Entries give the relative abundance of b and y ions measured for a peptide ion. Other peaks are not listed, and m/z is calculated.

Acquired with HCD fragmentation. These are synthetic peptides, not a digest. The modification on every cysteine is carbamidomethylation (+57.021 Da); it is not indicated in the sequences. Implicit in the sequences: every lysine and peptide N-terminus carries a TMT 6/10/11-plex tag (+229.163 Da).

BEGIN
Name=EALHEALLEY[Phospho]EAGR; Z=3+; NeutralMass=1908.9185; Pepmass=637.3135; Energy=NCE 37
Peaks
175.119[11%] "y1", 232.140[4%] "y2", 303.178[11%] "y3", 340.700[67%] "b4^2", 359.213[3%] "b1"
405.221[100%] "b5^2", 430.250[20%] "b2", 432.220[5%] "y4", 440.740[84%] "b6^2", 459.192[2%] "y7^2"
497.282[12%] "b7^2", 543.334[72%] "b3", 553.824[2%] "b8^2", 618.345[2%] "b9^2", 675.250[15%] "y5"
680.393[9%] "b4", 804.292[20%] "y6", 809.435[3%] "b5", 880.473[3%] "b6", 917.376[36%] "y7"
993.557[2%] "b7", 1030.460[15%] "y8", 1101.498[14%] "y9", 1230.540[3%] "y10"
END

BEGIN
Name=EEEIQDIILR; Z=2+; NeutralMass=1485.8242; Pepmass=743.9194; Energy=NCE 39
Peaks
175.119[85%] "y1", 288.203[18%] "y2", 359.213[25%] "b1", 401.287[9%] "y3", 488.255[18%] "b2"
514.371[91%] "y4", 617.298[52%] "b3", 629.398[7%] "y5", 730.382[39%] "b4", 757.457[7%] "y6"
858.441[10%] "b5", 870.541[16%] "y7", 973.468[100%] "b6", 999.583[17%] "y8", 1086.552[19%] "b7"
1128.626[9%] "y9", 1199.636[14%] "b8"
END

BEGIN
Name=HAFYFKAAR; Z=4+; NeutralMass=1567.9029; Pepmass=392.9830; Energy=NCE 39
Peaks
175.119[33%] "y1", 184.118[30%] "b1^2", 219.637[6%] "b2^2", 246.156[4%] "y2", 293.171[3%] "b3^2"
317.193[10%] "y3", 337.729[24%] "y4^2", 367.229[100%] "b1", 411.263[49%] "y5^2", 438.266[57%] "b2"
492.795[45%] "y6^2", 566.329[9%] "y7^2", 585.335[12%] "b3", 601.848[2%] "y8^2", 748.398[1%] "b4"
END

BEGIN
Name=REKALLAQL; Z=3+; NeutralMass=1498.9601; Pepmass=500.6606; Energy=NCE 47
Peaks
132.102[62%] "y1", 193.639[9%] "b1^2", 258.161[9%] "b2^2", 386.271[21%] "b1", 436.790[43%] "b3^2"
444.282[6%] "y4", 472.308[86%] "b4^2", 493.334[18%] "y7^2", 528.850[100%] "b5^2", 585.392[34%] "b6^2"
620.911[7%] "b7^2", 872.572[17%] "b3", 943.609[6%] "b4", 985.661[14%] "y7", 1056.693[18%] "b5"
END

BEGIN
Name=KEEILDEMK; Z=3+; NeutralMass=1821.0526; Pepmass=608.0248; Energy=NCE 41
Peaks
294.218[6%] "b1^2", 358.739[27%] "b2^2", 376.276[31%] "y1", 423.260[100%] "b3^2", 479.802[20%] "b4^2"
507.316[27%] "y2", 536.344[11%] "b5^2", 587.428[6%] "b1", 593.858[60%] "b6^2", 636.359[36%] "y3"
658.379[20%] "b7^2", 716.471[7%] "b2", 723.899[3%] "b8^2", 751.386[29%] "y4", 845.513[18%] "b3"
864.470[21%] "y5", 958.597[8%] "b4", 977.554[6%] "y6", 1071.681[4%] "b5", 1106.596[3%] "y7"
1186.708[12%] "b6", 1235.639[5%] "y8", 1315.751[4%] "b7", 1446.791[2%] "b8"
END

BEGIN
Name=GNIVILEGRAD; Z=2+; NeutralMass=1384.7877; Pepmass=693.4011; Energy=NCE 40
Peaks
134.045[4%] "y1", 205.082[9%] "y2", 287.192[16%] "b1", 361.183[3%] "y3", 401.235[43%] "b2"
418.204[59%] "y4", 514.319[60%] "b3", 547.247[8%] "y5", 591.364[38%] "b9^2", 613.387[100%] "b4"
626.882[7%] "b10^2", 660.331[13%] "y6", 726.471[64%] "b5", 773.415[15%] "y7", 839.555[21%] "b6"
872.484[16%] "y8", 968.598[15%] "b7", 985.568[7%] "y9", 1025.619[7%] "b8", 1099.611[7%] "y10"
END